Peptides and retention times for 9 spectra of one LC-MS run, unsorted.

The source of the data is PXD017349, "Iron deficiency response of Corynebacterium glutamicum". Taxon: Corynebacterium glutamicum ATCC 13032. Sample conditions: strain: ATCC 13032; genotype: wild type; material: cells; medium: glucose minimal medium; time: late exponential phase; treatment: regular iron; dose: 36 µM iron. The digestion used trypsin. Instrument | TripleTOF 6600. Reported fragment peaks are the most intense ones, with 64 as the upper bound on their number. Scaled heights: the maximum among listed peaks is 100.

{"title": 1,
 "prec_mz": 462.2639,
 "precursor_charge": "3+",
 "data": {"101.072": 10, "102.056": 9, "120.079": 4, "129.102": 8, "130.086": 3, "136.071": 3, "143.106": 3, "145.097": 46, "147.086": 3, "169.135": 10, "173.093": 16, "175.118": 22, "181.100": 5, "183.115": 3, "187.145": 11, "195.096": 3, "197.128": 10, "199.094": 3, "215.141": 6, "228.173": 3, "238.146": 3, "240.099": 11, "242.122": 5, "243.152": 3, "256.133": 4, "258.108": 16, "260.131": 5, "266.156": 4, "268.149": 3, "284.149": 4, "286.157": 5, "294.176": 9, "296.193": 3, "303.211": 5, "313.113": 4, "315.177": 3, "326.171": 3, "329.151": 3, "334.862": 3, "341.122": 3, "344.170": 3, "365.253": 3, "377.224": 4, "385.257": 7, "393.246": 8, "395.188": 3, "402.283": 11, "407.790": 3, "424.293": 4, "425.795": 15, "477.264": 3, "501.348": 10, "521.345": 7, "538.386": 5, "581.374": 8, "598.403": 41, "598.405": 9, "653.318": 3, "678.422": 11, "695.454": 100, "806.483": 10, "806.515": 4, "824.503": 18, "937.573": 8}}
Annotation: {"y1": 175.118, "y2": 303.211, "y3": 402.283, "y4": 501.348, "y5": 598.403, "y6": 695.454, "y7": 824.503, "y8": 937.573, "b2": 173.093, "y3-17": 385.257, "y5-17": 581.374, "y6-17": 678.422, "y7-18": 806.483, "b4-18": 329.151, "a2": 145.097, "int(PV-28)": 169.135, "int(PV)": 197.128, "int(PPVV)": 393.246, "int(PVVK)": 424.293, "int(PPVVK)": 521.345, "Imm-E": 102.056}
Top candidate: TASSTIEPPVVKR
Confidence in the match: very high
RT: 28.8 min

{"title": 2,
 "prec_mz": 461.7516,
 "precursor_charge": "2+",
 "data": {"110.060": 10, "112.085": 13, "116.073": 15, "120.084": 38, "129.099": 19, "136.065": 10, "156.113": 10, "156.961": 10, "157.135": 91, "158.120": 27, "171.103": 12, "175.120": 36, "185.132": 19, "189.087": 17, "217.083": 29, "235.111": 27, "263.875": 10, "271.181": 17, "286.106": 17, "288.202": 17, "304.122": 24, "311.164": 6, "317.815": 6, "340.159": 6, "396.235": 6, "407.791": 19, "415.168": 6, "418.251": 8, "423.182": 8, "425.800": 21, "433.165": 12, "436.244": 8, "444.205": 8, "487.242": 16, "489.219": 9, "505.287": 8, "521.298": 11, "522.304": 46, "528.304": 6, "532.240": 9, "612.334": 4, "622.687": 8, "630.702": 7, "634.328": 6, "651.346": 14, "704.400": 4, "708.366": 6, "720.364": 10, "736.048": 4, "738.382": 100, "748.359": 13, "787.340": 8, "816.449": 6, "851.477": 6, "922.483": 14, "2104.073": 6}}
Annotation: {"y1": 175.120, "y2": 288.202, "y4": 522.304, "y5": 651.346, "y6": 738.382, "y7": 851.477, "b2": 185.132, "y2-17": 271.181, "y3-17": 418.251, "y4-17": 505.287, "y5-17": 634.328, "y6-18": 720.364, "a2": 157.135, "int(SE-28)": 189.087, "int(SE)": 217.083}
Top candidate: ALSESFLR
Confidence in the match: very high
RT: 47.9 min

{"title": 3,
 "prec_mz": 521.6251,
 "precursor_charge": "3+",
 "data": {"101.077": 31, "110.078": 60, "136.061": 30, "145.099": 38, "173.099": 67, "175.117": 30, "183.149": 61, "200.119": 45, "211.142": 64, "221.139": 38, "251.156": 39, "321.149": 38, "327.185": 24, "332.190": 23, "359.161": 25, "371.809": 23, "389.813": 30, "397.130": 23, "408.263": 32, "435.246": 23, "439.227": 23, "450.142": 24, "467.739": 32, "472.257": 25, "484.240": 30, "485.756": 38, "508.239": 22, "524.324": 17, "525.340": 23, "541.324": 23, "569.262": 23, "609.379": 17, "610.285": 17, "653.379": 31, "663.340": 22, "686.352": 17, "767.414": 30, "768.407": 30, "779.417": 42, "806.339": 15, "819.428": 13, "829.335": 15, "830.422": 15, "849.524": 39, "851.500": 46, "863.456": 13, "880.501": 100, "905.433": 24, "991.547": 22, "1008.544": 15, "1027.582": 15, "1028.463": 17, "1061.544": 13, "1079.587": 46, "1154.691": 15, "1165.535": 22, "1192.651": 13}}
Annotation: {"y1": 175.117, "y4": 524.324, "y5": 653.379, "y5(2+)": 327.185, "y6": 767.414, "y7": 880.501, "y8": 1008.544, "y9": 1079.587, "y10": 1192.651, "y7-17": 863.456, "y8-17": 991.547, "b8-17": 779.417, "b13-17(2+)": 686.352, "a2": 145.099}
Top candidate: TATPLAQLNEVHIR
Confidence in the match: very high
RT: 62.4 min

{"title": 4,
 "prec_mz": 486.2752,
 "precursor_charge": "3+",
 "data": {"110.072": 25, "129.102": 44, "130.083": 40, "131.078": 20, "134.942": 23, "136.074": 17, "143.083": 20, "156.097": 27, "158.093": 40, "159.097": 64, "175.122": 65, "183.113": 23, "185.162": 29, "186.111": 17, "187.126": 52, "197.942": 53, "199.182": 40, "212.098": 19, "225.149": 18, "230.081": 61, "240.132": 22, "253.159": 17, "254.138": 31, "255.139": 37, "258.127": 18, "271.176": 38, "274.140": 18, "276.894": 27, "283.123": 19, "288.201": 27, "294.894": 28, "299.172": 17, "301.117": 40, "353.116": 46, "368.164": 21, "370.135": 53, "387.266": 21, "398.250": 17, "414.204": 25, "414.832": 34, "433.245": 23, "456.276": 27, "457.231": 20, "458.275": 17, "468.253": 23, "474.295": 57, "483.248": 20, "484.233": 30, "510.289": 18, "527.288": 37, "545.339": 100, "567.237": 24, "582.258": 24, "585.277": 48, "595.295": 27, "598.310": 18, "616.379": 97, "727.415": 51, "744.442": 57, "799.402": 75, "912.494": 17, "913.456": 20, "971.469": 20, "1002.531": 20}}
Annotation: {"y1": 175.122, "y2": 288.201, "y3": 387.266, "y4": 474.295, "y5": 545.339, "y6": 616.379, "y7": 744.442, "b5": 527.288, "b9": 912.494, "y1-17": 158.093, "y2-17": 271.176, "y7-17": 727.415, "a2": 199.182, "int(VQA)": 299.172, "int(DNA)": 301.117}
Top candidate: IIDNASVQAASVLR
Confidence in the match: very high
RT: 55.1 min

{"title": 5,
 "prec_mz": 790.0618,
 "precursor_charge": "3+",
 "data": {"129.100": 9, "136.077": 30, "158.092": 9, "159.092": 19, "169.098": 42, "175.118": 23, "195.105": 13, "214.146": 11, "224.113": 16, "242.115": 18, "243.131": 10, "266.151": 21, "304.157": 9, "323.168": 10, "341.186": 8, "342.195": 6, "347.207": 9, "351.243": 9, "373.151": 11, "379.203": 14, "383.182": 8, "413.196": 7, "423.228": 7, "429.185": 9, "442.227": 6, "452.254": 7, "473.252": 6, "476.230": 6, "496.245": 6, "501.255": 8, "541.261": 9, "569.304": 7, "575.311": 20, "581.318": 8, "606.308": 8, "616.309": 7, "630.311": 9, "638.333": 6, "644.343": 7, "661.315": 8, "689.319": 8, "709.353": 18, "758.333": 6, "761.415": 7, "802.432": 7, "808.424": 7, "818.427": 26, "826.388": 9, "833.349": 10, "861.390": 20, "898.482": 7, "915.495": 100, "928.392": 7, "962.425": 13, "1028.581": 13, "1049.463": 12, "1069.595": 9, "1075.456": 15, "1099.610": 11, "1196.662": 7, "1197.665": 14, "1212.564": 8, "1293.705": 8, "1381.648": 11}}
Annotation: {"y1": 175.118, "y3": 347.207, "y5": 575.311, "y7": 761.415, "y8": 818.427, "y9": 915.495, "y10": 1028.581, "y11": 1099.610, "y12": 1196.662, "y13": 1293.705, "b8": 833.349, "b10": 1075.456, "y1-17": 158.092, "int(PGS)": 242.115, "int(PPA)": 266.151, "Imm-W": 159.092}
Top candidate: SGWDKDSGLEPPALPGSVVEATR
Confidence in the match: very high
RT: 69.7 min

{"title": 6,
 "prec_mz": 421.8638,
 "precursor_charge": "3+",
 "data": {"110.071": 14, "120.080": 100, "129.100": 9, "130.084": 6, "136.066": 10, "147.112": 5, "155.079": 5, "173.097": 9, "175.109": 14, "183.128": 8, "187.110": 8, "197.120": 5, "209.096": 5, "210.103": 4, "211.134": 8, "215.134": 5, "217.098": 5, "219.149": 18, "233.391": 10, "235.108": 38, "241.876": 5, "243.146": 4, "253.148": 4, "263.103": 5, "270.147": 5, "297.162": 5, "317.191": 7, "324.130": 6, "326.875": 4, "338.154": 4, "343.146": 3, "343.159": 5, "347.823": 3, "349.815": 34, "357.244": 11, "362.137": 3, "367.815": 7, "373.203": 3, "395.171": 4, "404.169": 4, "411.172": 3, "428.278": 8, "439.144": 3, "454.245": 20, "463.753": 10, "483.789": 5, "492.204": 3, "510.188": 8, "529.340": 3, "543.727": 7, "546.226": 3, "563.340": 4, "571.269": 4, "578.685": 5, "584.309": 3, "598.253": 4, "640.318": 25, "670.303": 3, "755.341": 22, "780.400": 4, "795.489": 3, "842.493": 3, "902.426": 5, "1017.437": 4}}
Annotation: {"y3": 317.191, "y4": 454.245, "y6": 640.318, "y7": 755.341, "y8": 902.426, "y9": 1017.437, "a2": 219.149, "int(GEH)": 324.130, "Imm-H": 110.071, "Imm-F": 120.080}
Top candidate: FVDFDGEHAAR
Confidence in the match: very high
RT: 32.2 min

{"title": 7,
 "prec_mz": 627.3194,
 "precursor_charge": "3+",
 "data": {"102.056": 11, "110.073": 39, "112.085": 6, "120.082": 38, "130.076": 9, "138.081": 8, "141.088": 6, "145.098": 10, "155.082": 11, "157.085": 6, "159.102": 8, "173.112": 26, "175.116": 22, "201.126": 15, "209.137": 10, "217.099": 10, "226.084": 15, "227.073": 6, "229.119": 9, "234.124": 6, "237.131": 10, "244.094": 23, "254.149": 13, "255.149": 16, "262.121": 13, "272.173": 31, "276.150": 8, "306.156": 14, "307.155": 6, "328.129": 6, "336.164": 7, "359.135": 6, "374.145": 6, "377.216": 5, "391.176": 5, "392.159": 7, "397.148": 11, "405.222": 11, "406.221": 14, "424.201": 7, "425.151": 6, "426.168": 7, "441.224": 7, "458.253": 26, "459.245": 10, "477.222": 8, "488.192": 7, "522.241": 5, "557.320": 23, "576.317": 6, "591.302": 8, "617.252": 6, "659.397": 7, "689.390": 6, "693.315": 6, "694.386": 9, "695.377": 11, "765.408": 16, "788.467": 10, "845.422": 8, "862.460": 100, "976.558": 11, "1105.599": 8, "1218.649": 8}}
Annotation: {"y1": 175.116, "y2": 272.173, "y3": 458.253, "y4": 557.320, "y5": 694.386, "y6": 765.408, "y7": 862.460, "y10": 1218.649, "y2-17": 255.149, "y3-17": 441.224, "y14-18(2+)": 845.422, "b2-18": 155.082, "b3-18": 254.149, "a2": 145.098, "int(TV)": 201.126, "int(EN-18)": 226.084, "int(VE)": 229.119, "int(NF-28)": 234.124, "int(EN)": 244.094, "int(NF)": 262.121, "int(PAH)": 306.156, "int(PAHV)": 405.222, "int(PAHVW)": 591.302, "Imm-E": 102.056, "Imm-H": 110.073, "Imm-F": 120.082}
Top candidate: ATVENFNELPAHVWPR
Confidence in the match: very high
RT: 68.9 min

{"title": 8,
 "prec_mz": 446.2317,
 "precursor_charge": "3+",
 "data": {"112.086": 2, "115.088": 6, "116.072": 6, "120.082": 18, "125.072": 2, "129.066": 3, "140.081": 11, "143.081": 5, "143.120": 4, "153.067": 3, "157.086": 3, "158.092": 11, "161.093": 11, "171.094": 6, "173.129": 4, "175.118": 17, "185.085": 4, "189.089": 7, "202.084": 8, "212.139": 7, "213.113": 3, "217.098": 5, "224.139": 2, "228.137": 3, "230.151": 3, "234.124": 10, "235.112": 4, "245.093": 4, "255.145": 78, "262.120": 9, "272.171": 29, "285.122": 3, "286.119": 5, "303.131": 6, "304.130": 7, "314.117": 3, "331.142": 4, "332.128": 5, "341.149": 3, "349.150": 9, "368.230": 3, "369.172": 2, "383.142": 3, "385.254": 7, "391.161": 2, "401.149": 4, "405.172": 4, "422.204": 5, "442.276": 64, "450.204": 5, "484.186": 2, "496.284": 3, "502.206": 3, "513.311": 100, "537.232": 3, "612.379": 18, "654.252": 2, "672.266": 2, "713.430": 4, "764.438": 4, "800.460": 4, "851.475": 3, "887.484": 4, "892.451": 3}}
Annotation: {"y1": 175.118, "y2": 272.171, "y3": 385.254, "y4": 442.276, "y5": 513.311, "y6": 612.379, "y7": 713.430, "y8": 800.460, "y9": 887.484, "b2": 189.089, "b3": 303.131, "b4": 450.204, "b5": 537.232, "y1-17": 158.092, "y2-17": 255.145, "y3-17": 368.230, "y5-17": 496.284, "b3-18": 285.122, "a2": 161.093, "a4": 422.204, "int(AG)": 129.066, "int(NF-28)": 234.124, "int(NF)": 262.120, "int(SNF)": 349.150, "Imm-R-17": 112.086, "Imm-F": 120.082}
Top candidate: TSNFSSTVAGLPR
Confidence in the match: very high
RT: 49.9 min

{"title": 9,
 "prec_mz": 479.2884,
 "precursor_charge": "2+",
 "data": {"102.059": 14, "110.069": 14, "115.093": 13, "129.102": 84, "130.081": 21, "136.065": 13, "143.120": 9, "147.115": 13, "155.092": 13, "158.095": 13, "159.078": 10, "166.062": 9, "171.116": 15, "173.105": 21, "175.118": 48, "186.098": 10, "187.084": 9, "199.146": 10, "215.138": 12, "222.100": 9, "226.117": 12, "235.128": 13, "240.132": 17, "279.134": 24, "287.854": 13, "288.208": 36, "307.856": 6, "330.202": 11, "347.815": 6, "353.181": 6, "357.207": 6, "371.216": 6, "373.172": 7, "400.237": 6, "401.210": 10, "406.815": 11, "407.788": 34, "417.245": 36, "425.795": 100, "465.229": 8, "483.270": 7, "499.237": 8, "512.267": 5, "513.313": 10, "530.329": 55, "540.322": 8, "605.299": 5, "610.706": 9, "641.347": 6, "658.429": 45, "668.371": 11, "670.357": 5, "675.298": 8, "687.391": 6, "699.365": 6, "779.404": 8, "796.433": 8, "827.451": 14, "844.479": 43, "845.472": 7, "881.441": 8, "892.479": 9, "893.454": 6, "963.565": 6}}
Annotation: {"y1": 175.118, "y2": 288.208, "y3": 417.245, "y4": 530.329, "y5": 658.429, "y7": 844.479, "b2": 171.116, "y1-17": 158.095, "y4-17": 513.313, "y7-17": 827.451, "a2": 143.120}
Top candidate: IGEKLELR
Confidence in the match: very high
RT: 29.7 min